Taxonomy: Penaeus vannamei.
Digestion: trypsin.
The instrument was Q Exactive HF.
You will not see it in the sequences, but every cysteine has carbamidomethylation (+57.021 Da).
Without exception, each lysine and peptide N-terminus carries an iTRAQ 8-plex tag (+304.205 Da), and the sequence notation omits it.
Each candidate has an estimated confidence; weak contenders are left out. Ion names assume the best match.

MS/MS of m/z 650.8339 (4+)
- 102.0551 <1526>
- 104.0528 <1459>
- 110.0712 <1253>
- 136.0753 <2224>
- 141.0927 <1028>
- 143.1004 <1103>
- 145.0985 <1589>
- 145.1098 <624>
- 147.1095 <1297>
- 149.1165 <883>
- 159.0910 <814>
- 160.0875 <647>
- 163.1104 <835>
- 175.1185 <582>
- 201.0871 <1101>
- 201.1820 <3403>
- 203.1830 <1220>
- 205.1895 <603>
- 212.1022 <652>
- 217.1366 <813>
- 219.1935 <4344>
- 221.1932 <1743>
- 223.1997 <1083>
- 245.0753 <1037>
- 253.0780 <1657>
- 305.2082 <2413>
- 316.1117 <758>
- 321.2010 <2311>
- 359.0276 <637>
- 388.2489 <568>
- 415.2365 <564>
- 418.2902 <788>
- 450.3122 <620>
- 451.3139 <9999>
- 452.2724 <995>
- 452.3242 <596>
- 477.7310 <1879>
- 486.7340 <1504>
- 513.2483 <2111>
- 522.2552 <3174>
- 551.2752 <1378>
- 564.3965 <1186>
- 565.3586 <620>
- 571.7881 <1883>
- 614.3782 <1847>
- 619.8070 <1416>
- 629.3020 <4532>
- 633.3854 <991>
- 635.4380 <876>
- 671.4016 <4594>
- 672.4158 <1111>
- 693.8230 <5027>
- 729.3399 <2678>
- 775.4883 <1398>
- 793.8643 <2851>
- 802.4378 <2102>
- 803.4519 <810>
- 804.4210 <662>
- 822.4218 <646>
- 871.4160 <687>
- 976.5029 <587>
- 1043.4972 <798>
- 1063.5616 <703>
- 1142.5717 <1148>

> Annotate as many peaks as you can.
451.3139	y1 +K
614.3782	y2 +Y
671.4016	y3 +G
802.4378	y4 +M
871.4160	b5
486.7340	b6^2 +T
1043.4972	b7 +A
522.2552	b7^2
1142.5717	b8 +V
571.7881	b8^2
629.3020	b9^2 +D
693.8230	b10^2 +E
729.3399	b11^2 +A
793.8643	b12^2 +E
477.7310	b6-18^2
513.2483	b7-18^2
201.0871	internal EA
245.0753	internal DE
316.1117	internal DEA
102.0551	imm E
104.0528	imm M
110.0712	imm H
136.0753	imm Y

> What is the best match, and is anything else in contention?
HDDAQTAVDEAEVIMGYK (0.99)

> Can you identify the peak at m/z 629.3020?
m/z 629.3020 corresponds to b9^2, i.e. the first 9 residues (HDDAQTAVD), charge 2+.

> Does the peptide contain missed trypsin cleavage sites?
Missed cleavages: none.

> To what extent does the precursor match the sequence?
We calculate m/z 650.8335, so the error is +0.6 ppm.

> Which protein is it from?
ATP-dependent DNA helicase 2 subunit 2 (C7M84_022392, A0A423U6S0), residues 199 to 216 (other genes whose proteins hold it: 1).